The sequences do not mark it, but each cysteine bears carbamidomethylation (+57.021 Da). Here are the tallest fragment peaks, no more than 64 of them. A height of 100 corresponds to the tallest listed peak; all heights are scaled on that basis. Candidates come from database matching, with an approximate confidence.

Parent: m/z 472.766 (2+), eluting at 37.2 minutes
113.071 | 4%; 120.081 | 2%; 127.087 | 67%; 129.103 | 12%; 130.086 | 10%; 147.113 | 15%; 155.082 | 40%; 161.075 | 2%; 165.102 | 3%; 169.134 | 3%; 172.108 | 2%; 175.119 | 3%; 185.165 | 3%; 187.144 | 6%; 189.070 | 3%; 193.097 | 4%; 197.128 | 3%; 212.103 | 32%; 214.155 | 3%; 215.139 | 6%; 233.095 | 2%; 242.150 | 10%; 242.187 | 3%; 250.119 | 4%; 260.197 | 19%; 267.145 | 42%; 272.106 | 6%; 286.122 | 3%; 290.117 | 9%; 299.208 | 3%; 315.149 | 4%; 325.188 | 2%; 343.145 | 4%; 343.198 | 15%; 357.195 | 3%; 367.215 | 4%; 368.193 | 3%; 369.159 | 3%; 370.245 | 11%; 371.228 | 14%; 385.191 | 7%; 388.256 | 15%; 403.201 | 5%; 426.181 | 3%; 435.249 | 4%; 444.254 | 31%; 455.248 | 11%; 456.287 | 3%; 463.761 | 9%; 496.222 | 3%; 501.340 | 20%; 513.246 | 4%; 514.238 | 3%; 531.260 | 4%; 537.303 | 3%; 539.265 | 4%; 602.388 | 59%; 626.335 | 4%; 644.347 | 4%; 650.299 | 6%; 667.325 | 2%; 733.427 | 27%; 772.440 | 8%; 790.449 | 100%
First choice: GPGMTLQLK
Match probability: 0.99
Modified residues: none
Formula: C41H73N11O12S
Share of listed intensity explained: 82%
Backbone bonds with an ion: 8 of 8
Measured neutral mass: 943.517 Da
Labelled peaks:
113.071 | 4% [unknown]; 120.081 | 2% [unknown]; 127.087 | 67% [a2]; 129.103 | 12% [y1-H2O]; 130.086 | 10% [y1-NH3]; 147.113 | 15% [y1]; 155.082 | 40% [b2]; 161.075 | 2% [internal GM-CO]; 165.102 | 3% [unknown]; 169.134 | 3% [unknown]; 172.108 | 2% [unknown]; 175.119 | 3% [unknown]; 185.165 | 3% [unknown]; 187.144 | 6% [internal TL-CO]; 189.070 | 3% [internal GM]; 193.097 | 4% [unknown]; 197.128 | 3% [internal TL-H2O]; 212.103 | 32% [b3]; 214.155 | 3% [internal LQ-CO]; 215.139 | 6% [internal TL]; 233.095 | 2% [internal MT]; 242.150 | 10% [internal LQ]; 242.187 | 3% [y2-H2O]; 250.119 | 4% [unknown]; 260.197 | 19% [y2]; 267.145 | 42% [unknown]; 272.106 | 6% [internal GMT-H2O]; 286.122 | 3% [internal PGM]; 290.117 | 9% [internal GMT]; 299.208 | 3% [unknown]; 315.149 | 4% [a4]; 325.188 | 2% [internal TLQ-H2O]; 343.145 | 4% [b4]; 343.198 | 15% [internal TLQ]; 357.195 | 3% [unknown]; 367.215 | 4% [y6^2+]; 368.193 | 3% [unknown]; 369.159 | 3% [unknown]; 370.245 | 11% [y3-H2O]; 371.228 | 14% [y3-NH3]; 385.191 | 7% [unknown]; 388.256 | 15% [y3]; 403.201 | 5% [internal GMTL]; 426.181 | 3% [b5-H2O]; 435.249 | 4% [y8-H2O^2+]; 444.254 | 31% [y8^2+]; 455.248 | 11% [unknown]; 456.287 | 3% [unknown]; 463.761 | 9% [parent-H2O^2+]; 496.222 | 3% [unknown]; 501.340 | 20% [y4]; 513.246 | 4% [unknown]; 514.238 | 3% [unknown]; 531.260 | 4% [unknown]; 537.303 | 3% [unknown]; 539.265 | 4% [b6-H2O]; 602.388 | 59% [y5]; 626.335 | 4% [unknown]; 644.347 | 4% [unknown]; 650.299 | 6% [unknown]; 667.325 | 2% [b7-H2O]; 733.427 | 27% [y6]; 772.440 | 8% [y7-H2O]; 790.449 | 100% [y7]

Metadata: The sample was taken from Homo sapiens. Ions fragmented via HCD.